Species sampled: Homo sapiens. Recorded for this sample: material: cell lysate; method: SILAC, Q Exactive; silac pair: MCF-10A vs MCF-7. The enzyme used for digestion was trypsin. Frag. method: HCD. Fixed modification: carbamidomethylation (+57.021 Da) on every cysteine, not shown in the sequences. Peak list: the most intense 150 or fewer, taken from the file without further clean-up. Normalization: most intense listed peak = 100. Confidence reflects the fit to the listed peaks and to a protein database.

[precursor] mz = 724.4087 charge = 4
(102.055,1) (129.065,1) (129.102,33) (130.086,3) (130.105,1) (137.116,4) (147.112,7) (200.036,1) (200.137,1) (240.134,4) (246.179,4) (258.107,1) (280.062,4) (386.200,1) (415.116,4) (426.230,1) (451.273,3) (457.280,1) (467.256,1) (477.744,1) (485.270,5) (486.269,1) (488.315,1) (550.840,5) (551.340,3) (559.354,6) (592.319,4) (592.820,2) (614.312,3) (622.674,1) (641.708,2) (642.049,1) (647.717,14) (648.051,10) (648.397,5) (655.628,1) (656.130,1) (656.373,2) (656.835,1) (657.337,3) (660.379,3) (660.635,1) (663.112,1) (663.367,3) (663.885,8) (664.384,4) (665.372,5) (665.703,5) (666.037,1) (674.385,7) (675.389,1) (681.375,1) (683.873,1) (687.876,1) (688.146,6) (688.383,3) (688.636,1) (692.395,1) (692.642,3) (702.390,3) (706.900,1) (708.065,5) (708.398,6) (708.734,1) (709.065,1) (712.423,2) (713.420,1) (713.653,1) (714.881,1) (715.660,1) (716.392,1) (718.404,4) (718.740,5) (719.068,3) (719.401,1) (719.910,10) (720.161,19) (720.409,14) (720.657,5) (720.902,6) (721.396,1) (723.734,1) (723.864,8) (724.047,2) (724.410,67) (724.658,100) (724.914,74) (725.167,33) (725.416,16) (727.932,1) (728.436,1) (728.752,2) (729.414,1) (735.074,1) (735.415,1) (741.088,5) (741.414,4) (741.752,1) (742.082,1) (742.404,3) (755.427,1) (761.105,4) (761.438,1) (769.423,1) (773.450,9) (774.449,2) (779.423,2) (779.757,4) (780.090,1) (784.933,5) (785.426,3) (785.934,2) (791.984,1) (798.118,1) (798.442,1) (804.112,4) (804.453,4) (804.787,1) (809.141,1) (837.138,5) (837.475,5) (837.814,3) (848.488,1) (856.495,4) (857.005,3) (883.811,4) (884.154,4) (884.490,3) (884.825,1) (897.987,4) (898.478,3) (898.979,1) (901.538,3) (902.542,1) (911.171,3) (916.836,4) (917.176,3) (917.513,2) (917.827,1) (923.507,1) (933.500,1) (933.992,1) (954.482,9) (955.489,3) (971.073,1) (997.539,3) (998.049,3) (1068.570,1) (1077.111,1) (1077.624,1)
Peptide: AGEKVEKPDTKEKKPEAKKVDAGGKVK (0.99)
Molecular formula: C126H220N36O41
Explained intensity: 82%
Backbone bonds with an ion: 20 of 26
From protein: Large ribosomal subunit protein eL6 (RPL6, Q02878)
Order taken from the database: A1-G2, P8-D9, T10-K11, P15-E16, G23-K25
Peak annotations:
imm. E 102.055
b2 129.065
y1-H2O 129.102
y1-NH3 130.086
y1-H2O 13C 130.105
y1 147.112
int AK 200.137
y2 246.179
b3 258.107
b4 386.200
int KPEA 426.230
y9++ 451.273
b5-H2O 467.256
b9++ 477.744
b5 485.270
y5 488.315
y11++ 550.840
y11++ 13C 551.340
y6 559.354
b11++ 592.319
b11++ 13C 592.820
b6 614.312
b17+++ 622.674
y18+++ 647.717
y18+++ 13C 648.051
y7-H2O 656.373
b12++ 656.835
y13++ 663.885
y13++ 13C 664.384
b18+++ 665.372
b18+++ 13C 665.703
b18+++ 13C2 666.037
y7 674.385
y7 13C 675.389
y25++++ 692.395
y25++++ 13C 692.642
b19+++ 708.065
b19+++ 13C 708.398
b19+++ 13C2 708.734
b19+++ 13C3 709.065
y20+++ 718.404
y20+++ 13C 718.740
y20+++ 13C2 719.068
y20+++ 13C3 719.401
p-H2O++++ 719.910
p-NH3++++ 720.161
p-NH3++++ 13C 720.409
p-NH3++++ 13C2 720.657
p-NH3++++ 13C3 720.902
p++++ 724.410
p++++ 13C 724.658
p++++ 13C2 724.914
p++++ 13C3 725.167
y14++ 727.932
y14++ 13C 728.436
b20+++ 741.088
b7 742.404
y8-H2O 755.427
y21+++ 761.105
y21+++ 13C 761.438
y8 773.450
y8 13C 774.449
b21+++ 779.423
b21+++ 13C 779.757
b21+++ 13C2 780.090
b14++ 784.933
y15++ 791.984
y22+++ 804.112
y22+++ 13C 804.453
y22+++ 13C2 804.787
y23+++ 837.138
y23+++ 13C 837.475
y23+++ 13C2 837.814
y16++ 856.495
b25+++ 883.811
b16++ 897.987
y9 901.538
y9 13C 902.542
b26+++ 916.836
b26+++ 13C 917.176
b26+++ 13C2 917.513
b17++ 933.500
b9 954.482
b9 13C 955.489
y18++ 971.073
b18++ 997.539
b18++ 13C 998.049
y20++ 1077.111